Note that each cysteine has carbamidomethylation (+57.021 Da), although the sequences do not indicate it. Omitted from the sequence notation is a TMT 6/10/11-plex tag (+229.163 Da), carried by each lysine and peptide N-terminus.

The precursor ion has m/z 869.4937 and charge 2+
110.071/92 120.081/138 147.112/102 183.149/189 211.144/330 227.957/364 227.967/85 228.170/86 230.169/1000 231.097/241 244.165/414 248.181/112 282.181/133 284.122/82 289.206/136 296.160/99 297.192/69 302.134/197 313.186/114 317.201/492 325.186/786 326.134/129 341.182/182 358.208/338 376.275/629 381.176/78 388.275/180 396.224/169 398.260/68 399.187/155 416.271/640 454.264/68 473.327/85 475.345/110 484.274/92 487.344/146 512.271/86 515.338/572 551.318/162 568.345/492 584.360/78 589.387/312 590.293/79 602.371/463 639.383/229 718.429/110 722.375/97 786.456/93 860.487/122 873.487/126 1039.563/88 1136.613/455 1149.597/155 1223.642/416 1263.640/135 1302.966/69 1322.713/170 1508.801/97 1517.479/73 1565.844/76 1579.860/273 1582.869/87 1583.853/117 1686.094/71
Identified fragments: 376.275 is y1, 475.345 is y2, 589.387 is y3, 718.429 is y4, 1039.563 is y7, 1136.613 is y8, 1223.642 is y9, 1322.713 is y10, 317.201 is b1, 416.271 is b2, 515.338 is b3, 602.371 is b4, 786.456 is b6, 873.487 is b7, 1149.597 is b9, 1263.640 is b10, 398.260 is b2-H2O, 584.360 is b4-H2O, 289.206 is a1, 388.275 is a2, 487.344 is a3, 860.487 is parent-H2O++, 120.081 is immonium F, 230.169 is tag ion
Candidates:
1. SVVSPSSFENVK: 99%
Monoisotopic mass: 1736.9714 Da
Mass error: +0.8 ppm
Bonds covered: 11 of 11
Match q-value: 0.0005
Taxon: Drosophila melanogaster
Precursor neutral mass: 1736.973 Da
Specificity: one end was not made by the enzyme

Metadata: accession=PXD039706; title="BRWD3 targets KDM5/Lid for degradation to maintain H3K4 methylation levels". Species of origin: Drosophila melanogaster. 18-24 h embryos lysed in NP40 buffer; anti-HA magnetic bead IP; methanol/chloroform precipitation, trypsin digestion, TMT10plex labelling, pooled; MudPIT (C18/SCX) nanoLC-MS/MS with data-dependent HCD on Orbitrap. Sample details: material: embryos; time: 18-24 h after egg laying; extract: anti-HA immunoprecipitation; mixed conditions: BRWD3-HA IP and Oregon-R control IP, 3 replicates each. Protease for the digest: trypsin. Fragmentation by HCD; spectra measured on Orbitrap Fusion.